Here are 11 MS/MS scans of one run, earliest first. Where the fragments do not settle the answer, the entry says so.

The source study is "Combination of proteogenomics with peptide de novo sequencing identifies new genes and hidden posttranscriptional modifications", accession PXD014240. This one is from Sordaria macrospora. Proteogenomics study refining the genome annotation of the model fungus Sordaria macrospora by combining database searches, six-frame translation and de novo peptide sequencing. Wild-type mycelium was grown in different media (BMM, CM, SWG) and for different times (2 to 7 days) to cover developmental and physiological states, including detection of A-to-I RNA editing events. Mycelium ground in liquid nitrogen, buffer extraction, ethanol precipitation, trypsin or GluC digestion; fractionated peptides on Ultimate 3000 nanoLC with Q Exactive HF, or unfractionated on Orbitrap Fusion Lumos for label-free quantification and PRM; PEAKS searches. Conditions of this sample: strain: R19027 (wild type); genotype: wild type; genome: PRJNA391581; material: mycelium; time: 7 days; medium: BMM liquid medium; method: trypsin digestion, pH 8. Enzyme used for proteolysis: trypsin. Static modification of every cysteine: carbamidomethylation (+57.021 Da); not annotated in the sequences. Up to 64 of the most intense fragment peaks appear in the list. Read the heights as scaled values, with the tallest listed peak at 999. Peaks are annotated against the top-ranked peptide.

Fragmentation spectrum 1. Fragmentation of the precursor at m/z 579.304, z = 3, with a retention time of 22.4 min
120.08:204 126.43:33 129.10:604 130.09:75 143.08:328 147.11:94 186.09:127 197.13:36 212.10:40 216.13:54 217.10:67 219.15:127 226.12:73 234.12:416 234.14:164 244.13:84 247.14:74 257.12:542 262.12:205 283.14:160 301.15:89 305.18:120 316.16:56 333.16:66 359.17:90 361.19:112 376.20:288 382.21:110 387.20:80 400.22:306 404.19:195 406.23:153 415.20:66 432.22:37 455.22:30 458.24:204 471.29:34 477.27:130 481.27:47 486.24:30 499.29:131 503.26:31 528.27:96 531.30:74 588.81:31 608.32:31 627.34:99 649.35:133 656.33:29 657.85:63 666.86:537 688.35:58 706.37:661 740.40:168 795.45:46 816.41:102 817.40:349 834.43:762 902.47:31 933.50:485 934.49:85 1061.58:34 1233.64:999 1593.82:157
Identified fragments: 120.08: F immonium, 129.10: y1-H2O, 130.09: y1-NH3, 143.08: b2, 147.11: y1, 186.09: int. AN, 216.13: y2-H2O, 219.15: int. FV-CO, 234.12: int. NF-CO, 234.14: y2, 244.13: int. DK, 247.14: int. FV, 257.12: b3, 262.12: int. NF, 301.15: int. GDK, 305.18: y3, 333.16: int. ANF, 376.20: a4, 400.22: int. VGDK, 404.19: b4, 406.23: y4, 477.27: y5, 486.24: b5-NH3, 503.26: b5, 531.30: y11^2, 588.81: y12^2, 608.32: y13-H2O^2, 649.35: y7, 657.85: y14-H2O^2, 666.86: y14^2, 706.37: y8, 740.40: y15^2, 816.41: y9-H2O, 817.40: y9-NH3, 834.43: y9, 902.47: b9, 933.50: y10, 1233.64: y13, 1593.82: y16
Peptide call: AANFVGDKVQGATATASK [very strong]
Intensity explained: 83% | Bonds covered: 15 of 17

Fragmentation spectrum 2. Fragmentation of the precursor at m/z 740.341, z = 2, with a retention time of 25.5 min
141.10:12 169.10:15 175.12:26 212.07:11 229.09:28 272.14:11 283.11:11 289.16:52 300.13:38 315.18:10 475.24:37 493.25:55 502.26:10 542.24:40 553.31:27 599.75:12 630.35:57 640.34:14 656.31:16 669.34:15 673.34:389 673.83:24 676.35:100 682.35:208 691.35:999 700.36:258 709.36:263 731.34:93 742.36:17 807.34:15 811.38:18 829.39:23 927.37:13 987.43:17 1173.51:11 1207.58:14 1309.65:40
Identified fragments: 141.10: a2, 169.10: b2, 175.12: y1, 272.14: y3-NH3, 289.16: y3, 475.24: y4, 493.25: y9-H3PO4^2, 542.24: y9^2, 553.31: b5, 599.75: y10^2, 640.34: b6, 656.31: y6-NH3, 673.34: y6, 691.35: parent-H3PO4^2, 709.36: b7-H3PO4, 731.34: parent-H2O^2, 742.36: y7-H3PO4, 807.34: b7, 829.39: y8-H3PO4, 927.37: y8, 987.43: b9-H2O, 1173.51: b10-H2O, 1207.58: b12-H3PO4
Peptide call: APIDRSS(+79.97)PTWGGR [very strong]
Intensity explained: 72% | Bonds covered: 9 of 12

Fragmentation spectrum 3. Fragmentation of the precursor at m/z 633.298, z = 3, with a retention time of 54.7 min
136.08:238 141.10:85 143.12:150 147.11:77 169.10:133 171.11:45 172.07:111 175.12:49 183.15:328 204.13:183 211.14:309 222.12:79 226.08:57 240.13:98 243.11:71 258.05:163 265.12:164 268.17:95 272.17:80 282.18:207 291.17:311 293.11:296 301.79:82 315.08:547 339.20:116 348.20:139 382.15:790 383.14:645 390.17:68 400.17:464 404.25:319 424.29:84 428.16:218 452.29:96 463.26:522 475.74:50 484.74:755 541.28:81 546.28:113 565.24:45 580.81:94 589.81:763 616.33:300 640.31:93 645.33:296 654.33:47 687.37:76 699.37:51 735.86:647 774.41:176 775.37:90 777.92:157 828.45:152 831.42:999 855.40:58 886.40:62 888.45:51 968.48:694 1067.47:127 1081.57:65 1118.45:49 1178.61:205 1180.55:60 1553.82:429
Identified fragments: 136.08: Y immonium, 141.10: int. AP-CO, 143.12: int. GI-CO, 147.11: y1, 169.10: int. AP, 171.11: int. GI, 183.15: int. PI-CO, 204.13: y2, 211.14: int. PI, 258.05: b2, 265.12: int. YE-CO, 291.17: y3, 293.11: int. YE, 315.08: b3, 348.20: int. PIH, 390.17: int. YEP, 400.17: a4, 404.25: y4, 428.16: b4, 484.74: y10^2, 541.28: y11^2, 580.81: y12-H2O^2, 589.81: y12^2, 616.33: y6, 645.33: y13-H2O^2, 654.33: y13^2, 687.37: y7, 735.86: y14^2, 831.42: y9, 968.48: y10, 1081.57: y11, 1178.61: y12
Peptide call: CN(-17.03)GIYEPIHGSAPDISGK [moderate]

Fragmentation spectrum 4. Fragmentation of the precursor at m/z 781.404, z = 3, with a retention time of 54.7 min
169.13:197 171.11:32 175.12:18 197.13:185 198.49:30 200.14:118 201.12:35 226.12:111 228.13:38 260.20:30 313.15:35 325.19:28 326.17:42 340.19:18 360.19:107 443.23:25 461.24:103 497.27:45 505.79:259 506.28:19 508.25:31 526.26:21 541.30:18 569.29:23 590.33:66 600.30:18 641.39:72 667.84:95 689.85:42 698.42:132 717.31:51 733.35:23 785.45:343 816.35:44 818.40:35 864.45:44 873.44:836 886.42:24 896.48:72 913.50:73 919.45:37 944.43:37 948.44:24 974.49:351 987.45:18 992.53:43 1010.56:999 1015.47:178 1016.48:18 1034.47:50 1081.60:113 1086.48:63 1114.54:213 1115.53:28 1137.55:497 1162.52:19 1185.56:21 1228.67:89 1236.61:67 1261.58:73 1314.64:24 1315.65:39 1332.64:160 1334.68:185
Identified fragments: 171.11: b2, 226.12: int. PQ, 260.20: y2, 313.15: int. PQS, 497.27: y10-NH3^2, 505.79: y10^2, 508.25: b10^2, 541.30: y11^2, 641.39: y6, 698.42: y7, 785.45: y8, 886.42: b9, 896.48: y9-NH3, 913.50: y9, 948.44: b19-NH3^2, 1010.56: y10, 1015.47: b10, 1081.60: y11, 1114.54: b11, 1228.67: y12, 1314.64: b13-H2O, 1315.65: b13-H2O 13C, 1332.64: b13
Peptide call: GLQN(+0.98)TGKDAEVFAPQSGPNGLIK [moderate]; alternatively GLQ(+0.98)NTGKDAEVFAPQSGPNGLIK [very weak]

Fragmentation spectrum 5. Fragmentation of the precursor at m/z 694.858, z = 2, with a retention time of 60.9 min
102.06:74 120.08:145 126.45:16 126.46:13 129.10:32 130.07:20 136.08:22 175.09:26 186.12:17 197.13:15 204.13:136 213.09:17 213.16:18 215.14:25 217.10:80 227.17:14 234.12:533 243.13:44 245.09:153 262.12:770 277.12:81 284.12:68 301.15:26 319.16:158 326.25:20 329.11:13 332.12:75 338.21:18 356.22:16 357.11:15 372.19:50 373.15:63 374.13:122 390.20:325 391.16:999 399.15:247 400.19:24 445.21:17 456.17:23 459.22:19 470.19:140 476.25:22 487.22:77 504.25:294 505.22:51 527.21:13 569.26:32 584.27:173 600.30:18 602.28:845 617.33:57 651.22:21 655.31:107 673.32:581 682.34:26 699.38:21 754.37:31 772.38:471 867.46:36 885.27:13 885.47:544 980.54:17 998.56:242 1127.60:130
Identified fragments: 102.06: E immonium, 120.08: F immonium, 129.10: y1-H2O, 186.12: y2-H2O, 204.13: y2, 213.16: int. IV, 215.14: int. EI-CO, 234.12: a2, 243.13: int. EI, 245.09: b2-NH3, 262.12: b2, 277.12: int. FE, 284.12: int. APD, 301.15: y3-H2O, 319.16: y3, 326.25: int. IIV, 338.21: int. EII-H2O, 356.22: int. EII, 372.19: y4-H2O, 373.15: b3-H2O, 374.13: b3-NH3, 390.20: y4, 391.16: b3, 399.15: int. PDAN(+0.98), 456.17: int. PDAN(+0.98)G, 476.25: a4, 487.22: b4-NH3, 504.25: b4, 505.22: y5, 584.27: y6-H2O, 600.30: b5-NH3, 602.28: y6, 617.33: b5, 655.31: y7-H2O, 673.32: y7, 699.38: b6-NH3, 754.37: y8-H2O, 772.38: y8, 867.46: b8-NH3, 885.47: y9, 980.54: y10-H2O, 998.56: y10, 1127.60: y11
Peptide call: NFEIIVAPDAN(+0.98)GK [very strong]
Intensity explained: 93% | Bonds covered: 10 of 12

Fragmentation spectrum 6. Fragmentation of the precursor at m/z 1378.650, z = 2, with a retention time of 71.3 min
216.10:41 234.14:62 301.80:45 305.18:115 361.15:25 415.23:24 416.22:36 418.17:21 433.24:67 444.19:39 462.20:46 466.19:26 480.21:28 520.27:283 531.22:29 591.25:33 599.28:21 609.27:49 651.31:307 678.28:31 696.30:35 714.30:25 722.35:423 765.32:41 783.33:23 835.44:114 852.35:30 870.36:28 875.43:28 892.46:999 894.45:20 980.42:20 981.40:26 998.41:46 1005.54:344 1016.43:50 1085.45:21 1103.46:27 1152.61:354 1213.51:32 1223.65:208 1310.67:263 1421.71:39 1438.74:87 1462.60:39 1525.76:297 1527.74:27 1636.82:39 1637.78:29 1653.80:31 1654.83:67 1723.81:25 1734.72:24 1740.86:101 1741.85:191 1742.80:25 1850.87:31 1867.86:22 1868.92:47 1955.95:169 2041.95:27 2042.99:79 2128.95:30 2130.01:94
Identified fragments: 216.10: int. SQ, 234.14: y2, 305.18: y3, 415.23: y4-H2O, 416.22: y4-NH3, 418.17: int. AMSQ, 433.24: y4, 462.20: b5-H2O, 480.21: b5, 520.27: y5, 609.27: b6-H2O, 651.31: y6, 696.30: b7-H2O, 714.30: b7, 722.35: y7, 783.33: b8-H2O, 835.44: y8, 870.36: b9-H2O, 875.43: y9-NH3, 892.46: y9, 998.41: b10-H2O, 1005.54: y10, 1016.43: b10, 1085.45: b11-H2O, 1103.46: b11, 1152.61: y11, 1213.51: b12-H2O, 1223.65: y12, 1310.67: y13, 1421.71: y14-NH3, 1438.74: y14, 1525.76: y15, 1734.72: b17-NH3, 1740.86: y17, 1741.85: y17 13C, 1868.92: y18, 1955.95: y19, 2042.99: y20, 2130.01: y21
Peptide call: FTSGSFSSSQSQSQSAFIGLAMSQASK [very strong]
Intensity explained: 87% | Bonds covered: 21 of 26

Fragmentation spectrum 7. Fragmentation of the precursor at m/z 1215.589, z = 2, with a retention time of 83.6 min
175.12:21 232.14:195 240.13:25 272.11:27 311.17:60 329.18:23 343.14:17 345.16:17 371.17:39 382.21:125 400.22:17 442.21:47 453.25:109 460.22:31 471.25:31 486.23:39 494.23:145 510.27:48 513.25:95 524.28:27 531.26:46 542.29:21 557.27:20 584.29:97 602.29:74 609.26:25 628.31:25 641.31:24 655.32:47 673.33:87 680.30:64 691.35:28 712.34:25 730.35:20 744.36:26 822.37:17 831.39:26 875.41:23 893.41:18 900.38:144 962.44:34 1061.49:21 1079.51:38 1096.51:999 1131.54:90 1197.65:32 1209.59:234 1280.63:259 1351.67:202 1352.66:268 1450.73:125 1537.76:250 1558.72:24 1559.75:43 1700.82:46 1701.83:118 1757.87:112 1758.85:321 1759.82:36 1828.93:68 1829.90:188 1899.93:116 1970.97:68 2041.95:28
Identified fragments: 175.12: y1, 232.14: y2, 272.11: b3-H2O, 329.18: int. ASVA, 371.17: b4-H2O, 442.21: b5-H2O, 460.22: b5, 494.23: y4, 513.25: b6-H2O, 531.26: b6, 584.29: b7-H2O, 602.29: b7, 609.26: y5, 655.32: b8-H2O, 673.33: b8, 680.30: y6, 712.34: b9-H2O, 730.35: b9, 875.41: b10-H2O, 893.41: b10, 900.38: y8, 962.44: b11-H2O, 1079.51: b12, 1096.51: y10, 1209.59: y11, 1280.63: y12, 1351.67: y13, 1352.66: y13 13C, 1450.73: y14, 1537.76: y15, 1700.82: y16, 1899.93: y19, 1970.97: y20
Peptide call: MASVAAAAGYSVAALPVGYADFN(+0.98)GR [very strong]
Intensity explained: 69% | Bonds covered: 17 of 24

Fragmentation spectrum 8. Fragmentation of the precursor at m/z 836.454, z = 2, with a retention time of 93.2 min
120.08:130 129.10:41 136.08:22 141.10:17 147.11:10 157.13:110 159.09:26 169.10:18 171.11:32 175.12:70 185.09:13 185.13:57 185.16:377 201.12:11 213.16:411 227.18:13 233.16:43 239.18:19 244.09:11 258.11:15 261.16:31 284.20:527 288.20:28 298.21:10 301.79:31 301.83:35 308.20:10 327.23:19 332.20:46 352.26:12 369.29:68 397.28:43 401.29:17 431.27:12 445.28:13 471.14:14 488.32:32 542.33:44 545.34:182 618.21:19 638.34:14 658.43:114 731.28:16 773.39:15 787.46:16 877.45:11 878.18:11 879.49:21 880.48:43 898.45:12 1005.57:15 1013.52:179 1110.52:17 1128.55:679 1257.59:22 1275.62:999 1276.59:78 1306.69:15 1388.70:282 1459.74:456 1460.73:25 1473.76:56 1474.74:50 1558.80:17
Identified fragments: 157.13: int. AL-CO, 171.11: int. VA, 175.12: y1, 185.13: int. AL, 185.16: a2, 201.12: int. SL, 213.16: b2, 227.18: int. LL, 233.16: int. LF-CO, 261.16: int. LF, 284.20: b3, 288.20: y2, 332.20: int. ALF, 369.29: a4, 397.28: b4, 401.29: y3, 431.27: int. VALF, 471.14: int. DDE(-18.01)E, 488.32: y4, 545.34: y5, 658.43: y6, 787.46: y7, 880.48: y8-H2O, 1013.52: y9, 1128.55: y10, 1275.62: y11, 1388.70: y12, 1459.74: y13, 1558.80: y14
Peptide call: LVALFDDE(-18.01)EIGSLLR [weak]; alternatively LVALFDD(-18.01)EEIGSLLR [weak]

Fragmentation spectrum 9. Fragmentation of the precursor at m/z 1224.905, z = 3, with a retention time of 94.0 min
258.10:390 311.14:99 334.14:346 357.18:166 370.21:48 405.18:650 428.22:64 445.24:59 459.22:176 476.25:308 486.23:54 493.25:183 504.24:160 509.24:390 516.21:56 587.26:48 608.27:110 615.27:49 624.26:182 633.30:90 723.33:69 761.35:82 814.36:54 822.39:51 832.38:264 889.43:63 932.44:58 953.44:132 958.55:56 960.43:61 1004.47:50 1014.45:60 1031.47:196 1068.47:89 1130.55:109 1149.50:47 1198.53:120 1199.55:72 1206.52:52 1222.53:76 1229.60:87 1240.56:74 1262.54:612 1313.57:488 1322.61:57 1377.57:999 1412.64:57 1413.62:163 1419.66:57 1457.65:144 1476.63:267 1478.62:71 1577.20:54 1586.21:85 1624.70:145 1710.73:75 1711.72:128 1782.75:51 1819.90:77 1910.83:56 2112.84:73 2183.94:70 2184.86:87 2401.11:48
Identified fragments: 258.10: int. EQ, 334.14: b3, 357.18: int. VEQ, 370.21: int. AQAV, 405.18: b4, 445.24: y5-CH4SO, 476.25: a5, 486.23: b5-H2O, 504.24: b5, 509.24: y5, 615.27: b6-H2O, 624.26: y6, 633.30: b6, 723.33: y7, 761.35: b7, 814.36: b8-H2O, 832.38: b8, 932.44: a9, 953.44: y9, 960.43: b9, 1004.47: y10-CH4SO, 1014.45: b10-NH3, 1031.47: b10, 1068.47: y10, 1130.55: b11, 1222.53: y23^2, 1229.60: b12, 1262.54: y12, 1313.57: y13-CH4SO, 1377.57: y13, 1412.64: y27-NH3^2, 1476.63: y14, 1710.73: y16, 1711.72: y16 13C, 1910.83: y18, 2112.84: y20, 2183.94: y21
Peptide call: FGEAVEQAQAVVFLASDEASFVN(+0.98)GHDMVVDGGM(+15.99)TK [very strong]
Intensity explained: 75% | Bonds covered: 22 of 34

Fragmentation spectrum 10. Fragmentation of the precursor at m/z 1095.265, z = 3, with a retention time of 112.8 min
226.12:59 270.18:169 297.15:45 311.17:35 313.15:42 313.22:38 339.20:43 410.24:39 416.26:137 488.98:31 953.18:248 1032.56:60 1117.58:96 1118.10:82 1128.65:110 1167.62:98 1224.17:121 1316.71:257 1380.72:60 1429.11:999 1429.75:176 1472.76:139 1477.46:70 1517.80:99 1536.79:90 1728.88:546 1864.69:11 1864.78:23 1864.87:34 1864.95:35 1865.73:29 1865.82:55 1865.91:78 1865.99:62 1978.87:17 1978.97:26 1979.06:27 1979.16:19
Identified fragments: 270.18: b3, 313.15: int. SPQ, 410.24: b5-H2O, 416.26: y4, 1117.58: y21^2, 1118.10: b23-NH3^2, 1517.80: y14, 1728.88: y16, 1979.06: y18
Peptide call: IVGASPQGQLVAAILHPNGN(+0.98)IAEFLLQDGLAR [very weak]; alternatively IVGASPQGQLVAAILHPN(+0.98)GNIAEFLLQDGLAR [very weak]; alternatively IVGASPQGQLVAAILHPNGNIAEFLLQ(+0.98)DGLAR [very weak]

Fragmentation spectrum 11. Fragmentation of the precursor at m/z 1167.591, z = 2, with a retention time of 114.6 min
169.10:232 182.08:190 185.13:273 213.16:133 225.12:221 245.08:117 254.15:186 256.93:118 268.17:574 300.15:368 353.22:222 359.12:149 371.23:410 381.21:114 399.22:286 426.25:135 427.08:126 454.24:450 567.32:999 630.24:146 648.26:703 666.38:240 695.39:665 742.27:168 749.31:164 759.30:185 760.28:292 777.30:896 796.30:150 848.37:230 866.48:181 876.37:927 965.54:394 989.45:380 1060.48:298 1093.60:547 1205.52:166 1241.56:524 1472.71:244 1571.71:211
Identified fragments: 182.08: y1, 225.12: b2-H2O, 254.15: int. GVP, 268.17: int. VPA, 300.15: b3, 359.12: int. NDE, 371.23: a4, 381.21: b4-H2O, 399.22: b4, 454.24: int. PAVW, 567.32: int. PAVWL, 648.26: int. PGTYND, 666.38: b7, 695.39: int. PAVWLQ, 965.54: b9, 1093.60: b10, 1241.56: y11
Peptide call: ELGVPAVWLQPGTYNDEVLAY [strong]
Intensity explained: 54% | Bonds covered: 6 of 20